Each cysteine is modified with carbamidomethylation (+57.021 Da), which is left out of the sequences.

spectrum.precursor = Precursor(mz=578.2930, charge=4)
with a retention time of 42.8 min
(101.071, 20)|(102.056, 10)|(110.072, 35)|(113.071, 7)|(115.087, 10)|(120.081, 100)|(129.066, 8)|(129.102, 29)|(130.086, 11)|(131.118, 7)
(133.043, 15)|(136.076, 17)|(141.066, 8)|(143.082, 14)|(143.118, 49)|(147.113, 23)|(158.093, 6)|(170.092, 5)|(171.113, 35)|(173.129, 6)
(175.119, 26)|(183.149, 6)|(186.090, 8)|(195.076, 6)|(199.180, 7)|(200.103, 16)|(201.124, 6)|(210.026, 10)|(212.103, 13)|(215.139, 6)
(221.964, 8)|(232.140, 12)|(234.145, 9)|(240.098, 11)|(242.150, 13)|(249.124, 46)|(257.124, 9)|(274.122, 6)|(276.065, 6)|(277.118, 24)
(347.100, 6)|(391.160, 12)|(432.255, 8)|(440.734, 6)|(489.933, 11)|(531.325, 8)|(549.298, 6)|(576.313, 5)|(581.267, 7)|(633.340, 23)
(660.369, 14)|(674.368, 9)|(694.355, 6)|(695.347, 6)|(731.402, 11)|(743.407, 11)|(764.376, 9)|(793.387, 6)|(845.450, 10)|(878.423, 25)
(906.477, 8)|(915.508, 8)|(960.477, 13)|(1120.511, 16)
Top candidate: VAAGAQ(deam)IHQSLLCDNAEVKER
Conf.: uncertain
Not ruled out: VAAGAQIHQ(deam)SLLCDNAEVKER - uncertain
The fragments leave the site open.
Organism: Homo sapiens; Precursor neutral mass: 2309.143 Da
Peaks accounted for for the first candidate: imm(Q) 101.071, imm(E) 102.056, imm(H) 110.072, imm(C(cam)) 133.043, a(2) 143.118, y(1)-NH3 158.093, b(2) 171.113, y(1) 175.119, AAG internal 200.103, b(3) 242.150, y(3) 432.255, y(4) 531.325, y(5) 660.369, y(6) 731.402, y(7) 845.450, y(8) 960.477, y(9) 1120.511

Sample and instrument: Sample organism: Homo sapiens. Sample conditions: material: colon tissue; method: LC-MS/MS, Q Exactive HF. Peptides were generated by digestion with trypsin. Method used for fragmentation: HCD.